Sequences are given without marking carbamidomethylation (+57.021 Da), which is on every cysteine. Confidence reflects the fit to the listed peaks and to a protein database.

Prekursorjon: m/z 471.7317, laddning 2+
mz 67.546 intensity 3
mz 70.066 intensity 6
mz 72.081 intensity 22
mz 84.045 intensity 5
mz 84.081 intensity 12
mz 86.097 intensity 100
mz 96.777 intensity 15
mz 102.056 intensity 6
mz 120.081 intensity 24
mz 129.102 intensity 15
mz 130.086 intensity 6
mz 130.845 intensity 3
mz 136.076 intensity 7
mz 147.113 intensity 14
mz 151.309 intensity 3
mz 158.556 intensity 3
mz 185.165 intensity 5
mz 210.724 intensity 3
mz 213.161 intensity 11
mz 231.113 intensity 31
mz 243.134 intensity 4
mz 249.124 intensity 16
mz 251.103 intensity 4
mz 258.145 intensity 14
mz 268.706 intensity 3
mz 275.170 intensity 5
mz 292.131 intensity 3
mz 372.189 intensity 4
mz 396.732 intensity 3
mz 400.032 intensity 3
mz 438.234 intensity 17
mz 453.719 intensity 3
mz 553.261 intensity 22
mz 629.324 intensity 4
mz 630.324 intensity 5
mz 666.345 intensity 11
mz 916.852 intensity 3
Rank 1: EFLDYQK (99%)
PTMs: none
Formula: C44H63N9O14
Calculated mass: 941.4494 Da
Explained intensity: 67%
Bonds covered: 5 of 6
From protein: HTH-type transcriptional regulator SinR (sinR, P06533)
Protein positions: 97-103
Order taken from the database: E1-F2
Ion assignments: y1 at 147.11; y2 at 275.17; y3 at 438.23; y4 at 553.26; y5 at 666.35; y1-H2O at 129.10; y1-NH3 at 130.09; y2-NH3 at 258.15; b3-H2O at 372.19; a1 at 102.06; a2 at 249.12; internal-YQ at 292.13; imm(E-H2O) at 84.05; imm(K-NH3) at 84.08; imm(L/I) at 86.10; imm(F) at 120.08; imm(Y) at 136.08

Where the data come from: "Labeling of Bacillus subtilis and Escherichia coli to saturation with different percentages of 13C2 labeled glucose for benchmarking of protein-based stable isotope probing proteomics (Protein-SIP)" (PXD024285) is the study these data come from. Species in the dataset: Escherichia coli and Bacillus subtilis subsp. subtilis 6051-HGW. Experimental condition: strain: ATCC 6051; material: cells; medium: Bacillus minimal medium with glucose; treatment: glucose-2-13C labeling; dose: 0% 13C2 glucose (natural abundance). The protease used was trypsin. Setup: Q Exactive Plus, HCD.